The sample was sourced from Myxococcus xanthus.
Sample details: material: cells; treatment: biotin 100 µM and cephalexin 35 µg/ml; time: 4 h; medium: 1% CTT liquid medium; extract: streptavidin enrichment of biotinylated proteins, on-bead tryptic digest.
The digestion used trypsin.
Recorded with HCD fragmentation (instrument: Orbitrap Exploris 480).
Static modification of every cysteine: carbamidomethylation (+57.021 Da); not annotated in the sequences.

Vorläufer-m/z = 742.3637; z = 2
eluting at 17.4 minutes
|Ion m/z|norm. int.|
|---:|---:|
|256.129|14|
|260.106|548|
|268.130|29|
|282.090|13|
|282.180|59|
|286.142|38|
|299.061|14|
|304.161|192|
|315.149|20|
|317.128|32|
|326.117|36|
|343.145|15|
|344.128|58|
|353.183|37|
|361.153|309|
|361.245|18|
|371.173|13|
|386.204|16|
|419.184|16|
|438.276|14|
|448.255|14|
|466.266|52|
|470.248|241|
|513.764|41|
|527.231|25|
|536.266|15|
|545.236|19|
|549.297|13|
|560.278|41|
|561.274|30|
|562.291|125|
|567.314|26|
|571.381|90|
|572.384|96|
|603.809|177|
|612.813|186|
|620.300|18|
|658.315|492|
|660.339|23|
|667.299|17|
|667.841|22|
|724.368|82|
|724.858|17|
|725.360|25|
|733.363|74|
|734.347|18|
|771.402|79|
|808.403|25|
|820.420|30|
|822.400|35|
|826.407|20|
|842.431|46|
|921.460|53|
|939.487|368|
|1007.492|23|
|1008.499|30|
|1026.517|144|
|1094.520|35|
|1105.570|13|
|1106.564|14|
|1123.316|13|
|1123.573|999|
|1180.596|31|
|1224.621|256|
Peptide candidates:
  MQTPSPALPAADER | near certain, 99%
Chemical formula: C62H102N18O22S; Theoretical neutral mass: 1482.7137 Da; Precursor error: -0.6 ppm; Backbone bonds with an ion: 9 of 13; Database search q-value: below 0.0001
Matched peaks: [(256.129, "internal-SPA"), (260.106, "b2"), (268.130, "internal-TPS-H2O"), (282.180, "internal-PAL"), (286.142, "internal-TPS"), (304.161, "y2"), (343.145, "b3-H2O"), (344.128, "b3-NH3"), (353.183, "internal-PSPA"), (361.153, "b3"), (386.204, "y7++"), (419.184, "y3"), (466.266, "internal-PSPAL"), (470.248, "y9++"), (513.764, "y10++"), (527.231, "b5-H2O"), (545.236, "b5"), (562.291, "y11++"), (603.809, "y12-H2O++"), (612.813, "y12++"), (658.315, "y6"), (667.841, "y13-H2O++"), (733.363, "precursor-H2O++"), (771.402, "y7"), (808.403, "b8-H2O"), (826.407, "b8"), (842.431, "y8"), (939.487, "y9"), (1026.517, "y10"), (1105.570, "y11-H2O"), (1123.573, "y11"), (1224.621, "y12")]